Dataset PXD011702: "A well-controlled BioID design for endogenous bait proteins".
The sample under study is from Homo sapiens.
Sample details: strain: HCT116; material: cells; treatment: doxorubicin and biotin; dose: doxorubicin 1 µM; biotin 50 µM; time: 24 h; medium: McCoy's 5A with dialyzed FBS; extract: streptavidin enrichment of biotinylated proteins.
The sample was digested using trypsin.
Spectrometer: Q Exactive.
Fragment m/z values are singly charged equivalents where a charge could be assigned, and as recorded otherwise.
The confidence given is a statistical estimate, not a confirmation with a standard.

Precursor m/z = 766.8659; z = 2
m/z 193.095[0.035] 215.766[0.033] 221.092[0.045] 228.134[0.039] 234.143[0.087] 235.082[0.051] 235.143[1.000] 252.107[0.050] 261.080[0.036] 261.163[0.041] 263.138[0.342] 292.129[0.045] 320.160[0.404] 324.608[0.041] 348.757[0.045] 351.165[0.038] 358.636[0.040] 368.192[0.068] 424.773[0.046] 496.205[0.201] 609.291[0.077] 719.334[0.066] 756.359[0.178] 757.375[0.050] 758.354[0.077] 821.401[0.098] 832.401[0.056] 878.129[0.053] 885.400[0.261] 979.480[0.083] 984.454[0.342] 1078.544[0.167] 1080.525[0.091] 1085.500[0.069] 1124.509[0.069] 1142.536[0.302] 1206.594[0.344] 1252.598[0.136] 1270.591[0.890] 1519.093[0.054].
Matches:
1) YVGAGTVEFIM(+15.99)DSK: confident, 99%
Elemental formula: C68H105N15O23S
Calculated mass: 1531.7228 Da
Mass error: -3.7 ppm
Explained intensity: 76%
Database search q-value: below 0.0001
Precursor neutral mass: 1531.717 Da
Residues the ladder does not order: Y1-V2, T6-V7, M11-D12, S13-K14
Marked peaks:
m/z 235.143: a2
m/z 1270.591: y12
m/z 320.160: b3
m/z 1206.594: y12-CH4SO
m/z 263.138: b2
m/z 1142.536: y10
m/z 885.400: y7
m/z 496.205: y4
m/z 756.359: y6
m/z 1078.544: y10-CH4SO
m/z 1252.598: y12-H2O
m/z 821.401: y7-CH4SO
m/z 234.143: y2
m/z 609.291: y5
m/z 758.354: p-NH3^2
m/z 1085.500: y9
m/z 228.134: int VGA